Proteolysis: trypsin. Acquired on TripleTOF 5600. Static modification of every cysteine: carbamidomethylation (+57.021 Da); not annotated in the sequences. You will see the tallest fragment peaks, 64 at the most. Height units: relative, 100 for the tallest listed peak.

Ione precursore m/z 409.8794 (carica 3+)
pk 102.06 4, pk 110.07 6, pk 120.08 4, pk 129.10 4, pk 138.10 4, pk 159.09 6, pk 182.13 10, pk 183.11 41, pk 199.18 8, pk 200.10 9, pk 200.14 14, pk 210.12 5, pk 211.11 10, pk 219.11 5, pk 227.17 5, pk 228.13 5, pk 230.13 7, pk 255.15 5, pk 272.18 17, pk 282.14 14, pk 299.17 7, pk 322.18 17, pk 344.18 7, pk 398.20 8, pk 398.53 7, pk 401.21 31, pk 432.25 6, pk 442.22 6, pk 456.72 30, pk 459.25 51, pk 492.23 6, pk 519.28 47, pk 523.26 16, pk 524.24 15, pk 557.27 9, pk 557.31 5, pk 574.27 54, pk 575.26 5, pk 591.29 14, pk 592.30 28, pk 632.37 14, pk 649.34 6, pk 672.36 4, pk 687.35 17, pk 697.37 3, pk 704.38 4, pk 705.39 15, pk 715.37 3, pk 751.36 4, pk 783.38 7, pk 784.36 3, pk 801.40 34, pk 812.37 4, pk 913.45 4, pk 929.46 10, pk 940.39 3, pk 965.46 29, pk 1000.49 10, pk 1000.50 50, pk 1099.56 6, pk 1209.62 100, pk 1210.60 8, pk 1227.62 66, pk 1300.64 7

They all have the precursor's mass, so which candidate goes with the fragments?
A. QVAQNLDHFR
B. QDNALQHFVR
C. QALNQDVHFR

A fits best.

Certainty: 0.99
Fragment ions: 322.18 -> y2, 459.25 -> y3, 230.13 -> y3^2+, 574.27 -> y4, 687.35 -> y5, 344.18 -> y5^2+, 801.40 -> y6, 401.21 -> y6^2+, 929.46 -> y7, 1000.49 -> y8, 1099.56 -> y9, 228.13 -> b2, 299.17 -> b3, 442.22 -> y3-NH3, 783.38 -> y6-H2O, 456.72 -> y7-NH3^2+, 492.23 -> y8-NH3^2+, 210.12 -> b2-H2O, 211.11 -> b2-NH3, 282.14 -> b3-NH3, 523.26 -> b5-H2O, 524.24 -> b5-NH3, 751.36 -> b7-H2O, 200.14 -> a2, 1227.62 -> precursor, 200.10 -> internal AQ, 110.07 -> imm H, 120.08 -> imm F